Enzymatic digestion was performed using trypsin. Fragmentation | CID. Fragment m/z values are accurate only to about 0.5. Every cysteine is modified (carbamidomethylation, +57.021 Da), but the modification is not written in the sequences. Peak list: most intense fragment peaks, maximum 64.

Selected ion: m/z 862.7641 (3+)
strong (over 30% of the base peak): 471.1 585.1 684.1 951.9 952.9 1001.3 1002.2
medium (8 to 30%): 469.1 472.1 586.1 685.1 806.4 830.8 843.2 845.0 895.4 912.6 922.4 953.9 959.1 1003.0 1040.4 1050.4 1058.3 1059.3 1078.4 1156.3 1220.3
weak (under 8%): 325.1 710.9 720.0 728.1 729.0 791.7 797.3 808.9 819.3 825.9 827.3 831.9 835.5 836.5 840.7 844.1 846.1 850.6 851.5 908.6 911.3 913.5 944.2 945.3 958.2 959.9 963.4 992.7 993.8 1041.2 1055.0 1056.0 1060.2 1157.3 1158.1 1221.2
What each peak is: 471.1 = y4; 585.1 = y5 +N; 684.1 = y6 +V; 797.3 = y7 +L; 911.3 = y8 +N; 1040.4 = y9 +E; 469.1 = b5; 728.1 = b7 +MQ; 843.2 = b8 +D; 895.4 = b17^2; 951.9 = b18^2 +L; 1001.3 = b19^2 +V; 1058.3 = b20^2 +N; 1156.3 = b22^2 +PV; 1220.3 = b23^2 +Q; 1050.4 = y19-H2O^2; 922.4 = b9-H2O; 472.1 = y4+i; 586.1 = y5+i; 685.1 = y6+i; 844.1 = b8+i
Assignment: LGNALMQDPSMSGMLENLVNPVQK
Certainty: probable
Not ruled out: n/a
Theoretical neutral mass: 2585.2652 Da; Precursor error: +2.0 ppm; Matched intensity: 55%; Bonds covered: 11 of 23; Measured neutral mass: 2585.270 Da